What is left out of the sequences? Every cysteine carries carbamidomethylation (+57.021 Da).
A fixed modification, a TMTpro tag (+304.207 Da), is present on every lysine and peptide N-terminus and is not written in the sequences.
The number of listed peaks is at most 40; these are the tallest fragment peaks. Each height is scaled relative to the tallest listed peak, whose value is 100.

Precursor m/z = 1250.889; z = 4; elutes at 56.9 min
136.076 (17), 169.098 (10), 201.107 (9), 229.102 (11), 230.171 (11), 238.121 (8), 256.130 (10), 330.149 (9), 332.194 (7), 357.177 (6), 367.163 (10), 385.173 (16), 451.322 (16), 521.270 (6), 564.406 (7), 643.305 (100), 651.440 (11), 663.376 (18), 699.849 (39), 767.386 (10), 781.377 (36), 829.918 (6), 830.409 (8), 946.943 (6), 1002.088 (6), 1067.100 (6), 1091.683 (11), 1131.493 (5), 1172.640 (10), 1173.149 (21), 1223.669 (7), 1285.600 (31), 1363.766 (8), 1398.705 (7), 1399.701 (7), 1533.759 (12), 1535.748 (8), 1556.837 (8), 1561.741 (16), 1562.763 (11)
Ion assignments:
| m/z | ion |
|---|---|
| 451.322 | y1 +K |
| 564.406 | y2 +L |
| 651.440 | y3 +S |
| 1091.683 | y7 |
| 1002.088 | y15^2+ |
| 1172.640 | y18^2+ +PDE |
| 1363.766 | y22^2+ |
| 663.376 | b3 +RSD |
| 332.194 | b3^2+ |
| 521.270 | b6^2+ +SYQ |
| 1285.600 | b8 +ED |
| 643.305 | b8^2+ |
| 1398.705 | b9 +I |
| 699.849 | b9^2+ |
| 1561.741 | b10 +Y |
| 781.377 | b10^2+ |
| 829.918 | b11^2+ +P |
| 1533.759 | a10 |
| 169.098 | int(PA) |
| 201.107 | int(PM-CO) |
| 229.102 | int(PM) |
| 238.121 | int(TPG-H2O) |
| 256.130 | int(TPG) |
| 330.149 | int(PMT) |
| 357.177 | int(TPGT) |
| 385.173 | int(PGTE) |
| 136.076 | imm(Y) |
| 1173.149 | y18^2+ M+1 |
| 1399.701 | b9 M+1 |
Candidate sequences: {"RSDSYQEDIYPMTPGTEPALTPDEWLGGINRDPVLMSLK": 0.90}
Share of listed intensity explained: 84%; Protein's organism: Mus musculus; Measured neutral mass: 4999.527 Da

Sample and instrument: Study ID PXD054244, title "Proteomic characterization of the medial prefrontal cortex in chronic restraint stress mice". The sample was prepared from Mus musculus. The sample: material: medial prefrontal cortex. Protein cleavage by trypsin. Instrument of acquisition: Orbitrap Fusion Lumos.